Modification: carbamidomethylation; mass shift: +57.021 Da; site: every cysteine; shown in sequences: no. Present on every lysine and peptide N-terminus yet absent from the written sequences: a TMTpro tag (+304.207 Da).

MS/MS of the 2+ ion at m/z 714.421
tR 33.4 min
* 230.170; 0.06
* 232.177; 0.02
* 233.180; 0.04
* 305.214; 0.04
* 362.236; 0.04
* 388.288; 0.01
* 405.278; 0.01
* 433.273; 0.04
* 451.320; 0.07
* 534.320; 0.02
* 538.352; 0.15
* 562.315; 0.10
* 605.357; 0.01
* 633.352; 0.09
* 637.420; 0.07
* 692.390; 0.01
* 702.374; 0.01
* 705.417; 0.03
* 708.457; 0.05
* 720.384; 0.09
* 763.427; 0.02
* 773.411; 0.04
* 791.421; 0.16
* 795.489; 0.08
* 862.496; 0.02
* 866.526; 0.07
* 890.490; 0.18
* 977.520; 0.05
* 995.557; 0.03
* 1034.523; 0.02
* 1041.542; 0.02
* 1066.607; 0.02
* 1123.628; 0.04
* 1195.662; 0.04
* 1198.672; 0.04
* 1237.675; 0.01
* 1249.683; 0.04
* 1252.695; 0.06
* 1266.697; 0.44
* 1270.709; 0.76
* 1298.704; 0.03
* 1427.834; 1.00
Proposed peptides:
- GAEASAVSK (confidence 0.99)
Theoretical neutral mass: 1426.8277 Da; Intensity explained: 60%; Bond coverage: 8 of 8; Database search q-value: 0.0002; Source protein: MARCKS-related protein (Marcksl1, Q9EPH2); Location: 158-166; Order not shown by the fragments: none
Ion assignments: 451.320 -> y1, 538.352 -> y2, 637.420 -> y3, 708.457 -> y4, 795.489 -> y5, 866.526 -> y6, 1066.607 -> y8, 362.236 -> b1, 433.273 -> b2, 562.315 -> b3, 633.352 -> b4, 720.384 -> b5, 791.421 -> b6, 890.490 -> b7, 977.520 -> b8, 702.374 -> b5-H2O, 773.411 -> b6-H2O, 405.278 -> a2, 534.320 -> a3, 605.357 -> a4, 692.390 -> a5, 763.427 -> a6, 862.496 -> a7, 705.417 -> precursor-H2O 2+, 1427.834 -> precursor, 305.214 -> cleaved tag

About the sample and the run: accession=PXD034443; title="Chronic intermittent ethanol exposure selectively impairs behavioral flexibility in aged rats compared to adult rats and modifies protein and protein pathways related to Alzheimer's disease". Taxonomy: Rattus norvegicus. Sample details: material: hippocampus; time: aged (70 weeks old at start); tmt mix: ethanol gavage and water gavage rats; fraction: 23. Digestion protease: trypsin. The data come from Q Exactive HF.